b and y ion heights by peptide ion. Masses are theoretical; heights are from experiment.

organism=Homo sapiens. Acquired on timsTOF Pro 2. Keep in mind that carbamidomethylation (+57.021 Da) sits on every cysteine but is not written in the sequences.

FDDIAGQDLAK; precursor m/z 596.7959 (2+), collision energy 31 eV
* 702.378(999) <y7>
* 378.130(972) <b3>
* 631.341(414) <y6>
* 491.214(231) <b4>
* 263.103(207) <b2>
* 930.489(183) <y9>
* 862.358(114) <b8>
* 815.462(87) <y8>
* 562.251(75) <b5>
* 1046.479(75) <b10>
* 747.331(66) <b7>
* 1045.516(66) <y10>

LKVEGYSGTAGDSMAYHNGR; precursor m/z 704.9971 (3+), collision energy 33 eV
* 936.402(999) <y18++>
* 717.343(538) <y6>
* 646.306(529) <y5>
* 886.868(475) <y17++>
* 242.186(435) <b2>
* 359.175(385) <y6++>
* 589.754(372) <y11++>
* 793.836(372) <y15++>
* 468.211(358) <y8++>
* 668.789(350) <y13++>
* 323.656(296) <y5++>
* 527.319(296) <b5>
* 483.242(291) <y4>
* 232.140(287) <y2>
* 633.304(282) <b13++>
* 822.347(269) <y16++>
* 712.305(255) <y14++>
* 470.297(251) <b4>
* 935.483(251) <b9>
* 941.425(251) <b18++>
* 690.382(246) <b6>
* 848.383(242) <y7>
* 1265.601(237) <b13>
* 1178.569(233) <b12>
* 346.183(211) <y3>
* 424.695(211) <y7++>
* 777.414(193) <b7>
* 1063.542(152) <b11>
* 1336.570(134) <y13>
* 935.415(107) <y8>
* 1050.442(103) <y9>
* 1178.501(90) <y11>
* 1279.548(58) <y12>
* 834.436(54) <b8>
* 1107.464(45) <y10>

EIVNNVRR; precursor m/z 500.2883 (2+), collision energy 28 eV
* 757.443(999) <y6>
* 825.458(751) <b7>
* 342.202(721) <b3>
* 243.134(541) <b2>
* 669.357(503) <b6>
* 430.288(488) <y3>
* 544.331(458) <y4>
* 658.374(458) <y5>
* 456.245(368) <b4>
* 570.288(278) <b5>
* 870.527(270) <y7>